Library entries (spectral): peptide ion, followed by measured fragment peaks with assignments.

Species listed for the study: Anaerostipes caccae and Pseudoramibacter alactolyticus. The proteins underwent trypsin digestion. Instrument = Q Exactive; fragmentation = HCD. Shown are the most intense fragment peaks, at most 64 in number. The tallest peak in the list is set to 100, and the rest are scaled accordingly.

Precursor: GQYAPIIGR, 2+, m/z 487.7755
* 68.402   3
* 70.066   27 = immonium P
* 72.081   17
* 75.056   42
* 81.266   3
* 84.045   16 = immonium Q-NH3
* 84.081   14
* 86.092   5
* 86.097   79 = immonium L/I
* 87.056   4
* 101.072   7 = immonium Q
* 102.056   4
* 105.073   4
* 110.072   10
* 114.066   4
* 120.081   8
* 129.066   23
* 129.103   14
* 130.087   8
* 136.076   24 = immonium Y
* 141.066   8
* 143.118   15 = internal IG-CO
* 145.060   4
* 147.114   9
* 152.035   6
* 158.093   7 = a2
* 169.061   31 = b2-NH3
* 171.114   7 = internal IG
* 175.119   13 = y1
* 183.150   8 = internal PI-CO
* 186.087   86 = b2
* 187.146   4
* 201.124   5
* 207.114   5
* 211.145   10 = internal PI
* 212.103   6
* 212.831   3
* 232.141   6 = y2
* 240.099   5
* 271.114   4
* 278.185   15 = y5++
* 304.127   4
* 317.220   5
* 332.125   6 = b3-NH3
* 345.224   8 = y3
* 349.151   23 = b3
* 375.166   5
* 381.069   4
* 399.612   4
* 403.166   4 = b4-NH3
* 430.744   4
* 431.242   4
* 432.752   4
* 450.258   4
* 458.304   6 = y4
* 484.324   5
* 555.361   100 = y5
* 626.398   28 = y6
* 716.410   6
* 789.462   50 = y7
* 842.447   6
Conf.: near certain, 99%

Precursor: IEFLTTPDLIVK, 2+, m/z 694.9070
* 96.323   9
* 98.516   11
* 101.071   17
* 102.055   24 = immonium E
* 104.053   38
* 105.250   10
* 106.540   10
* 110.072   36
* 120.081   67 = immonium F
* 129.102   76 = y1-H2O
* 129.826   11
* 130.086   22 = y1-NH3
* 136.076   69
* 141.067   12
* 143.117   17
* 147.113   25 = y1
* 155.082   14
* 157.134   12
* 171.113   18
* 173.129   20
* 187.145   12
* 197.128   24
* 201.123   21
* 215.140   76 = a2
* 229.117   18
* 233.129   16
* 233.165   23
* 243.134   100 = b2
* 244.097   11
* 244.128   21
* 244.165   25
* 304.096   17
* 320.092   15
* 324.464   12
* 361.359   11
* 380.155   12
* 390.202   23 = b3
* 427.217   15 = internal TPDL
* 440.718   12
* 491.252   13
* 496.265   10
* 506.268   13
* 540.289   12
* 663.374   16
* 674.383   14
* 684.422   42 = y6
* 737.309   15
* 785.470   14 = y7
* 811.398   14
* 886.511   44 = y8
* 999.607   22 = y9
* 1146.662   32 = y10
Conf.: near certain, 99%

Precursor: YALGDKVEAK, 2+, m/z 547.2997
* 76.068   5
* 84.045   10 = immonium E-H2O
* 84.081   43 = immonium K-NH3
* 86.061   9
* 86.097   60 = immonium L/I
* 102.055   11 = immonium E
* 110.072   9
* 112.088   6
* 120.082   22
* 128.083   5
* 129.102   62 = y1-H2O
* 130.087   17 = y1-NH3
* 136.076   92 = immonium Y
* 136.085   8
* 143.118   15
* 147.113   22 = y1
* 157.134   15 = internal AL-CO
* 158.092   7
* 175.119   15
* 183.001   7
* 185.129   6 = internal AL
* 200.138   5 = y2-H2O
* 202.216   5
* 207.113   72 = a2
* 215.141   6
* 218.150   26 = y2
* 226.119   7
* 235.108   42 = b2
* 337.502   5
* 346.379   6
* 347.190   7 = y3
* 400.214   5
* 430.248   30 = y8++
* 446.260   9 = y4
* 465.767   16 = y9++
* 514.299   100
* 529.264   9
* 556.299   6
* 574.354   8 = y5
* 642.337   9
* 699.846   7
* 713.381   14
* 746.404   43 = y7
* 859.490   40 = y8
* 860.482   12
* 930.521   9 = y9
Conf.: near certain, 99%

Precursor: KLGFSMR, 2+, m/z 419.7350
* 59.061   11
* 60.045   4 = immonium S
* 68.050   4
* 70.066   14
* 71.086   5
* 72.081   18
* 73.029   9
* 74.061   6
* 75.056   8
* 76.040   4
* 84.045   7
* 84.081   100 = immonium K-NH3
* 85.066   3
* 85.077   5
* 85.102   4
* 86.097   48 = immonium L/I
* 87.045   58
* 87.056   4
* 88.040   23
* 89.060   24
* 90.056   3
* 101.071   17
* 101.108   8 = a1
* 102.056   6
* 102.092   3
* 103.087   6
* 104.053   4 = immonium M
* 110.072   8
* 113.060   4
* 117.066   5
* 119.082   9
* 120.081   8 = immonium F
* 129.102   68
* 130.050   8
* 130.086   4
* 131.070   17
* 133.086   12
* 136.076   8
* 142.159   8
* 143.118   3
* 147.113   5
* 149.024   4
* 158.092   4 = y1-NH3
* 160.170   4
* 169.086   5
* 174.076   13
* 175.097   26
* 175.119   12 = y1
* 177.113   4
* 195.123   16
* 197.165   9
* 218.103   23
* 219.123   14
* 239.149   24
* 242.187   3 = b2
* 262.128   14
* 263.150   6
* 282.155   3
* 283.176   7
* 307.176   4
* 368.190   5
* 411.221   4 = p-NH3++
* 597.281   50 = y5
* 710.365   27 = y6
Conf.: very likely, 90%

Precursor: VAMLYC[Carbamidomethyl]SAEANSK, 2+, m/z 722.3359
* 102.055   17 = immonium E
* 104.053   64 = immonium M
* 104.338   11
* 110.072   10
* 120.081   17
* 129.102   28 = y1-H2O
* 136.076   41 = immonium Y
* 143.118   31 = a2
* 148.060   36
* 171.076   17
* 171.113   73 = b2
* 185.165   50
* 199.108   11
* 213.160   31
* 217.138   26 = internal ML-CO
* 245.132   13 = internal ML
* 247.142   12
* 257.132   37
* 268.128   12
* 284.198   13
* 295.165   14
* 302.153   50 = b3
* 348.188   18 = y3
* 356.145   15
* 419.225   28 = y4
* 548.263   16 = y5
* 560.312   12
* 619.302   25 = y6
* 631.253   47
* 674.352   22
* 706.336   42 = y7
* 739.053   14
* 745.392   21
* 858.467   34
* 859.464   35
* 860.456   16
* 866.369   83 = y8
* 867.361   19
* 894.407   13
* 1029.429   100 = y9
* 1030.413   37
* 1142.508   18 = y10
* 1273.548   17 = y11
* 1464.001   14
Conf.: near certain, 99%

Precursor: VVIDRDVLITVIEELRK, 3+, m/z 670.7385
* 171.149   18 = a2
* 173.129   8 = internal TV-CO
* 175.119   5
* 185.166   9
* 197.129   4 = internal IT-H2O
* 199.144   11 = b2
* 199.181   9
* 201.124   9 = internal TV
* 215.139   8 = internal IT
* 262.150   4
* 278.413   4
* 325.006   5
* 343.070   4
* 353.821   4
* 375.237   6
* 394.237   9 = y6++
* 411.227   7
* 416.298   17 = y3
* 444.269   7
* 455.769   6 = b8++
* 486.562   5
* 494.298   13 = y8++
* 504.374   4
* 526.252   33
* 545.342   19 = y4
* 546.289   8
* 553.835   17 = b10-H2O++
* 562.843   11 = b10++
* 599.307   6
* 639.337   26
* 659.375   7
* 674.383   71 = y5
* 698.387   12 = b6
* 728.413   5
* 736.352   5
* 738.020   6
* 746.413   12
* 752.419   22
* 769.459   11 = y6-H2O
* 787.468   90 = y6
* 792.478   7 = y13++
* 797.453   40 = b7
* 859.488   9
* 882.542   16 = a8
* 886.534   48 = y7
* 906.534   28 = y15++
* 908.521   7
* 910.537   100 = b8
* 956.078   10
* 987.585   58 = y8
* 995.623   12 = a9
* 1023.630   23 = b9
* 1046.508   28
* 1080.643   10
* 1100.672   14 = y9
* 1106.652   30 = b10-H2O
* 1124.670   18 = b10
* 1145.585   8
* 1223.729   16 = b11
* 1692.282   6
Conf.: near certain, 99%